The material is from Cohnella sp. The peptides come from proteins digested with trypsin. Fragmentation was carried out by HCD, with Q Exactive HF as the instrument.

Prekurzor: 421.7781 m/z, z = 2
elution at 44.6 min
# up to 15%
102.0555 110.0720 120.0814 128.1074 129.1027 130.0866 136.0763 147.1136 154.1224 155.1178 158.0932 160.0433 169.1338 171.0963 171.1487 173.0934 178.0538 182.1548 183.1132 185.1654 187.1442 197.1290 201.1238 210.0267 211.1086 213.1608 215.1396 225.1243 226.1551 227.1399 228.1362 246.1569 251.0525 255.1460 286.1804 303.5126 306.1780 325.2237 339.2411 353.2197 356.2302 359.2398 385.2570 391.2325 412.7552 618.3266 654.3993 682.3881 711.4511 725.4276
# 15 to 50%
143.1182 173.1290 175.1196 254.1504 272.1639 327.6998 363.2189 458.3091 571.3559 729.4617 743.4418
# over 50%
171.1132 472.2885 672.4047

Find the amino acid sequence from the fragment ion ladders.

Precursor record: m/z 421.7781 | charge 2+ | neutral mass 841.542 Da.

y ions in order from the C-terminus, measured from water plus a proton (19.018):
y1 175.1196: +156.1018 = R
y2 246.1569: +71.0373 = A
y3 359.2398: +113.0829 = L/I
y4 458.3091: +99.0693 = V
y ion 729.4617: +271.1526 = residues not identified by this step
Delta (MH+ - last y): 113.09 = L/I

b ladder, read from the N-terminal end, beginning with a proton (1.007):
b2 171.1132: +170.1059 = tentatively A + V, or G + L/I, order unknown
b3 272.1639: +101.0507 = T

Across the two ladders, b 171.1132 to the complement of y 729.4617: 57.02 = G
Across the two ladders, b 272.1639 to the complement of y 458.3091: 113.08 = L/I

The sequence assigned to this spectrum is LGTIVLAR, and its computed mass is 841.539 Da. The mass differences alone cannot distinguish L from I.

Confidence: near certain, 99%
Interpreted peaks:
* 175.12 = y1
* 246.16 = y2
* 359.24 = y3
* 458.31 = y4
* 729.46 = y7
* 171.11 = b2
* 272.16 = b3
* 158.09 = y1-NH3
* 711.45 = y7-H2O
* 356.23 = y7-H2O 2+
* 254.15 = b3-H2O
* 143.12 = a2